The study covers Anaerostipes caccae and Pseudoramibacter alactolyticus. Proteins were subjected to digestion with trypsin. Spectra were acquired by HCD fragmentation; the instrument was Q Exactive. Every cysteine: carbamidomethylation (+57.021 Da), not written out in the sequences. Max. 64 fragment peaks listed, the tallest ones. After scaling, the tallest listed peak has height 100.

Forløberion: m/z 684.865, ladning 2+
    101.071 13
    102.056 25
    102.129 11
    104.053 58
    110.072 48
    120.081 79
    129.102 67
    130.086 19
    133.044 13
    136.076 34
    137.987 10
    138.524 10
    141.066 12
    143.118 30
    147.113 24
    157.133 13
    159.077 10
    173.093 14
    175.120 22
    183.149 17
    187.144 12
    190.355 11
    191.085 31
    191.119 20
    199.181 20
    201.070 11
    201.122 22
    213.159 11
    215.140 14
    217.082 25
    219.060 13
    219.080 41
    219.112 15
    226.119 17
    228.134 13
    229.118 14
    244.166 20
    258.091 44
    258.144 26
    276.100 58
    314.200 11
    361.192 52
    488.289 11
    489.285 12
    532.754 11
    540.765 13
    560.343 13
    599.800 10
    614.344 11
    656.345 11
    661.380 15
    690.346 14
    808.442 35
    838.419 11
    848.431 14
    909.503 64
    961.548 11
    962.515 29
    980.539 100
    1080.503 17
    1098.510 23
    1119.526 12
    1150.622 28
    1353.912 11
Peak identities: 104.053 -> immonium M, 120.081 -> immonium F, 129.102 -> y1-H2O, 130.086 -> y1-NH3, 147.113 -> y1, 173.093 -> int AT, 191.085 -> a2, 201.070 -> b2-H2O, 201.122 -> int SL, 213.159 -> int LV, 219.080 -> b2, 258.091 -> b3-H2O, 258.144 -> int SGI, 276.100 -> b3, 560.343 -> y5, 661.380 -> y6, 808.442 -> y7, 909.503 -> y8, 962.515 -> y9-H2O, 980.539 -> y9
Candidate: MSGIATFTNSLVK (very high)
Mods: none
Formula: C60H101N15O19S
Intensity explained: 50%
Observed mass: 1367.715 Da
Residues whose order the peaks leave open: M1-S2, N9-V12